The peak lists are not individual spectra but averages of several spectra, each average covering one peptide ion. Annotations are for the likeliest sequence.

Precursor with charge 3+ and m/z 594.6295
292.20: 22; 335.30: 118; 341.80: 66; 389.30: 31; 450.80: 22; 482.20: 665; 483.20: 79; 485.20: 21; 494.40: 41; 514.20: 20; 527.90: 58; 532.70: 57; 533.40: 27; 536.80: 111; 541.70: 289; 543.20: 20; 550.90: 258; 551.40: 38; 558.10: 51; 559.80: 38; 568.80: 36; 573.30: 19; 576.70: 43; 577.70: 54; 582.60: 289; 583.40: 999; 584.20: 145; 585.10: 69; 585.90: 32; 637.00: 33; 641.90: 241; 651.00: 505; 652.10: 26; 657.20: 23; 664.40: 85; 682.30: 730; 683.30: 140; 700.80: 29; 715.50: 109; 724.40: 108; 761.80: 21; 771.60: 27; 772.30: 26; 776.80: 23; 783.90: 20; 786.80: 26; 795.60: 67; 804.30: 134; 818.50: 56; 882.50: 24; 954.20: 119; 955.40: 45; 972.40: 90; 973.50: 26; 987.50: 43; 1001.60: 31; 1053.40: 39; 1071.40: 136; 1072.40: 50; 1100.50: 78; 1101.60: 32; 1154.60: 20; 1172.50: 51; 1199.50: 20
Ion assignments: 335.30 y2+ +C[Carbamidomethyl]R, 482.20 y3+ +F, 583.40 y4+ +T, 682.30 y5+ +V, 771.60 b7+, 450.80 b8++ +E, 987.50 b9+ +S, 494.40 b9++, 1100.50 b10+ +L, 550.90 b10++, 651.00 b12++ +VT, 724.40 b13++ +F, 804.30 b14++ +C[Carbamidomethyl], 664.40 y5-H2O+, 641.90 b12-H2O++, 715.50 b13-H2O++, 483.20 y3+ 13C, 683.30 y5+ 13C, 1101.60 b10+ 13C
Potential peptides:
- KDPSLTEESLVTFC[Carbamidomethyl]R (very strong)
Molecular formula: C76H124N20O27S
Cleavages seen: 8 of 14
Protein: Long-chain-fatty-acid--CoA ligase (fadD, P69451)
Species: Escherichia coli
Order not shown by the fragments: K1-E7

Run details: Derived from Escherichia coli. Fragmented using CID. Fragment tolerance: 0.5 m/z.